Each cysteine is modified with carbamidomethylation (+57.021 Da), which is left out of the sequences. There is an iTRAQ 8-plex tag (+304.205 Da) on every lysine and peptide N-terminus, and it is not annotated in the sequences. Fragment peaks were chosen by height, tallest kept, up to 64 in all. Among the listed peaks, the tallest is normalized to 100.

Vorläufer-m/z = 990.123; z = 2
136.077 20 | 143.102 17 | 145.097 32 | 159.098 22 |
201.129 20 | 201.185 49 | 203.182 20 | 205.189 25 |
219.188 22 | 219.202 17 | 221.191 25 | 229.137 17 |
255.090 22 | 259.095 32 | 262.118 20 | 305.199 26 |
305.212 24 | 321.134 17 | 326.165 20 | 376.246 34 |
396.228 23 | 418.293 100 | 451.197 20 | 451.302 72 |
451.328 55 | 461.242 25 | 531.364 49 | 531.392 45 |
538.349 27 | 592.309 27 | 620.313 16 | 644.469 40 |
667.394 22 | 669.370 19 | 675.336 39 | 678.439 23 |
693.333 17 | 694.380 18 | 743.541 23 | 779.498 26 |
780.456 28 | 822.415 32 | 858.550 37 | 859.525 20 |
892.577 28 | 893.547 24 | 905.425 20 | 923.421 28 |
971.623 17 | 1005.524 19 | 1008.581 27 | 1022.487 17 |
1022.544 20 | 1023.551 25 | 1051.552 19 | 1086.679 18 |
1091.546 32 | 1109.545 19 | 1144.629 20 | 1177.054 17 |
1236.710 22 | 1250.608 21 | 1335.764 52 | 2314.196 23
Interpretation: LLLVDIDLLESK, probability 99%
Modified residues: only the fixed ones; Calculated mass: 1978.2176 Da; Intensity explained: 24%; Measured neutral mass: 1978.231 Da; Order not fixed by the main ion series: S11-K12
Labelled peaks: 305.212 tag ion, 418.293 b_1, 538.349 y_2, 644.469 b_3, 667.394 y_3, 743.541 b_4, 858.550 b_5, 893.547 y_5, 1008.581 y_6, 1086.679 b_7, 1236.710 y_8, 1335.764 y_9

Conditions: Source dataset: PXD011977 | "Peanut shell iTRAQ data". Organism(s): Arachis hypogaea. Sample details: run type: fraction series; material: shell; extract: high-pH reversed-phase peptide fraction; itraq channels: mixed treatment conditions. Enzymatic digestion was performed using trypsin. Measured on TripleTOF 5600.